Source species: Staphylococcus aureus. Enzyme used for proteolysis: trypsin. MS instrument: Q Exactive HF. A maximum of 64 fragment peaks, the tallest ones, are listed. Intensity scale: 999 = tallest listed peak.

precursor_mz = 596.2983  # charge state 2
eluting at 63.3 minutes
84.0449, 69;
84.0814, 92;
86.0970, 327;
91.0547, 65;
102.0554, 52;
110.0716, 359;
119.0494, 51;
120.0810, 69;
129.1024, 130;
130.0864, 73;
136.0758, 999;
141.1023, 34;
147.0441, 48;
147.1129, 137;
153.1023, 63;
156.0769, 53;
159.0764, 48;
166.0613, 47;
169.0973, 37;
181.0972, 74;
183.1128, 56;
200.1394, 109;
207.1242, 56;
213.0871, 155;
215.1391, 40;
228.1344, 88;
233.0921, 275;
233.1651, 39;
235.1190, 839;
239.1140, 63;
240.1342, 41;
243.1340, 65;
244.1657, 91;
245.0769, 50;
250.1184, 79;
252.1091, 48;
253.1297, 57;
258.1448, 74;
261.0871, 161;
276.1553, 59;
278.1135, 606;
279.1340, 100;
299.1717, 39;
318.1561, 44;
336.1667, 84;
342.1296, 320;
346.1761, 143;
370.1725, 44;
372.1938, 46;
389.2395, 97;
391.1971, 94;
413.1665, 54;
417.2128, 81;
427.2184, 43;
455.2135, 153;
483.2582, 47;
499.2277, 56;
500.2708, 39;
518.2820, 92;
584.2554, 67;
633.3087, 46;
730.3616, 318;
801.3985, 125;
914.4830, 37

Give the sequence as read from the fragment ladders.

Precursor record: m/z 596.2983 | charge 2+ | neutral mass 1190.582 Da.

y ions read from the C-terminal end; the starting point is water plus a proton (19.018):
y1 147.1129: +128.0951 = K
y2 276.1553: +129.0424 = E
y3 389.2395: +113.0842 = L/I
y4 518.2820: +129.0425 = E
y5 633.3087: +115.0267 = D
y6 730.3616: +97.0529 = P
y7 801.3985: +71.0369 = A
y8 914.4830: +113.0845 = L/I
Remaining mass between the last y ion and MH+: 277.11 = a gap, perhaps N + Y

b series, N-terminal residue first, counted from a proton (1.007):
b2 278.1135: +277.1062 = a gap, perhaps N + Y
b3 391.1971: +113.0836 = L/I

Together the steps give <277.1062>LAPDELEK, with each open stretch written as its mass. I and L are not distinguished.

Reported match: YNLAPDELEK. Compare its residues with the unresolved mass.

277.1062: YN, 277.106 by calculation
The whole peptide comes to 1190.582 Da, against 1190.582 measured.

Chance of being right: 99%
Interpreted peaks: 84.04 immonium E-H2O; 84.08 immonium K-NH3; 86.10 immonium L/I; 102.06 immonium E; 129.10 y1-H2O; 130.09 y1-NH3; 136.08 immonium Y; 141.10 AP-CO internal; 147.11 y1; 169.10 AP internal; 200.14 NL-CO internal; 213.09 PD internal; 215.14 EL-CO internal; 228.13 NL internal; 243.13 EL internal; 245.08 DE internal; 250.12 a2; 258.14 y2-H2O; 261.09 b2-NH3; 276.16 y2; 278.11 b2; 299.17 NLA internal; 342.13 PDE internal; 389.24 y3; 391.20 b3; 413.17 APDE internal; 455.21 PDEL internal; 500.27 y4-H2O; 518.28 y4; 584.26 PDELE internal; 633.31 y5; 730.36 y6; 801.40 y7; 914.48 y8